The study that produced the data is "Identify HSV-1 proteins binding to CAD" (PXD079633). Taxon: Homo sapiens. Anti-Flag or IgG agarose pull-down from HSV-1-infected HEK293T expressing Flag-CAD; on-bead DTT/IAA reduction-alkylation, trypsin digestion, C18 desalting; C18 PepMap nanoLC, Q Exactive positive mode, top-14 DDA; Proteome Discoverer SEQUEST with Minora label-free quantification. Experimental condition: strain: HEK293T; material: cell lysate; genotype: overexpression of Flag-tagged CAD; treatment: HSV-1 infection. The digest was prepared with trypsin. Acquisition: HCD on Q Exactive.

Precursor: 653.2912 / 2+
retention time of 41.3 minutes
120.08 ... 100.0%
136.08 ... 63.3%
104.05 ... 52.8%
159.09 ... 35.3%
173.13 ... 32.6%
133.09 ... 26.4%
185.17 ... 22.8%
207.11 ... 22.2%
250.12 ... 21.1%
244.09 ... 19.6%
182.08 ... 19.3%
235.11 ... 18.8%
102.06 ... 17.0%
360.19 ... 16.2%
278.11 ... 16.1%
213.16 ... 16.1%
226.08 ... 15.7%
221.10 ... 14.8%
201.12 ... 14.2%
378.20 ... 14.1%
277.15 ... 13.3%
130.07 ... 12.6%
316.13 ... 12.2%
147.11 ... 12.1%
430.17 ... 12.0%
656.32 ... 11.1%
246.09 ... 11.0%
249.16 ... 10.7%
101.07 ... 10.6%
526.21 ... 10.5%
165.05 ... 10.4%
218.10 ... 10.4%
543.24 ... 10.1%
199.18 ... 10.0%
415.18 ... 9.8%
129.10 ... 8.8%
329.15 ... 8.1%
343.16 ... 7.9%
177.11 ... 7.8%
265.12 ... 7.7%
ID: QDVEALWENMA - 0.70; or other - 0.30
Peak assignments:
101.07	a1
102.06	immonium E
104.05	immonium M
159.09	immonium W
221.10	y2
226.08	b2-H2O
244.09	b2
343.16	b3
415.18	internal-DVEA
430.17	internal-WEN
526.21	b5-NH3
543.24	b5
656.32	b6